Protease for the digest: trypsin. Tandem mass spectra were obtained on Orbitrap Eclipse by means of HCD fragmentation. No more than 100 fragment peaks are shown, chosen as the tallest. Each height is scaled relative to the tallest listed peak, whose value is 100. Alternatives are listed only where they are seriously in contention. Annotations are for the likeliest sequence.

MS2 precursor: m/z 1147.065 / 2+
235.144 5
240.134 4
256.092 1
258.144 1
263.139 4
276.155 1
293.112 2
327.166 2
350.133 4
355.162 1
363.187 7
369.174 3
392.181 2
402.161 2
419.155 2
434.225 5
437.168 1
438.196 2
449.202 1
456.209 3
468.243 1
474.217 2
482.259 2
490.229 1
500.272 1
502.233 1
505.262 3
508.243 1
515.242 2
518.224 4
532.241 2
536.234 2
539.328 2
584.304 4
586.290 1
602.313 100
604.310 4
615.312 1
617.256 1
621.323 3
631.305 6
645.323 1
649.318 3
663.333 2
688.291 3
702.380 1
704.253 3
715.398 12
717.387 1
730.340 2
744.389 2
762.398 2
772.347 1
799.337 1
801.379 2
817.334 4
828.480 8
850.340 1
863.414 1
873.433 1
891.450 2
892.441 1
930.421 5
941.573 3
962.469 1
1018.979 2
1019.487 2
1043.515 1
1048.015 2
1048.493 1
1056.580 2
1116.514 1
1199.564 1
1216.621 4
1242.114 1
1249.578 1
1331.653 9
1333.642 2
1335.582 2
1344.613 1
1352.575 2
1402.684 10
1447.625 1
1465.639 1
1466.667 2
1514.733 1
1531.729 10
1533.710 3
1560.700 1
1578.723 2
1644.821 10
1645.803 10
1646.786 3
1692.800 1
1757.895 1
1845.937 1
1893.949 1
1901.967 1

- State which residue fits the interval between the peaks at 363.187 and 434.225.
  The gap equals 71.038 and corresponds to alanine (A), which has a residue mass of 71.037.

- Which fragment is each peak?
  235.144 = a2, 240.134 = internal PAA, 258.144 = y2-H2O, 263.139 = b2, 276.155 = y2, 293.112 = internal YE, 327.166 = internal PAAS, 350.133 = internal YEG, 363.187 = y3, 392.181 = b3, 434.225 = y4, 437.168 = internal YEGS, 449.202 = b4, 456.209 = internal PAASE, 502.233 = internal C[+57.0215]DIL, 505.262 = y5, 508.243 = a5, 518.224 = b5-H2O, 536.234 = b5, 584.304 = y6-H2O, 602.313 = y6, 621.323 = a6, 631.305 = b6-H2O, 649.318 = b6, 715.398 = y7, 744.389 = b7-H2O, 762.398 = b7, 828.480 = y8, 873.433 = b8-H2O, 891.450 = b8, 941.573 = y9, 962.469 = b9, 1056.580 = y10, 1216.621 = y11, 1331.653 = y12, 1352.575 = b12, 1402.684 = y13, 1447.625 = b13-H2O, 1465.639 = b13, 1531.729 = y14, 1578.723 = b14, 1644.821 = y15, 1757.895 = y16, 1901.967 = y18

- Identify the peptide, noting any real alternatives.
  VYEGSILEADC[+57.0215]DILIPAASEK
Probability correct: 0.99
Lower-ranked matches: none